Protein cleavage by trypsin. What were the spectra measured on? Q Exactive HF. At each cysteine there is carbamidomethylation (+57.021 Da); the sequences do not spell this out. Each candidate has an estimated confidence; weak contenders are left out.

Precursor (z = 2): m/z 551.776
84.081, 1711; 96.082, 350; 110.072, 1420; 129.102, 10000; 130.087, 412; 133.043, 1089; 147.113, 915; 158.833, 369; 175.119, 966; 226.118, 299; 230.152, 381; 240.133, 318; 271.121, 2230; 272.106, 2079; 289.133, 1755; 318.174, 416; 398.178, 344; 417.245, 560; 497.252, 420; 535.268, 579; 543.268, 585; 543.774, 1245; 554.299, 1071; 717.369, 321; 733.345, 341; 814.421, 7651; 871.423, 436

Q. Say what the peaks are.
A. 147.113 [y1] | 318.174 [y3] | 417.245 [y4] | 554.299 [y5] | 717.369 [y6] | 814.421 [y7] | 289.133 [b2] | 129.102 [y1-H2O] | 130.087 [y1-NH3] | 271.121 [b2-H2O] | 272.106 [b2-NH3] | 133.043 [a1] | 543.268 [precursor-NH3^2+] | 497.252 [PYHV internal] | 84.081 [imm K-NH3] | 110.072 [imm H]

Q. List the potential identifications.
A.
1. CKPYHVGNK, 0.99

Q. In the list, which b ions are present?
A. b2.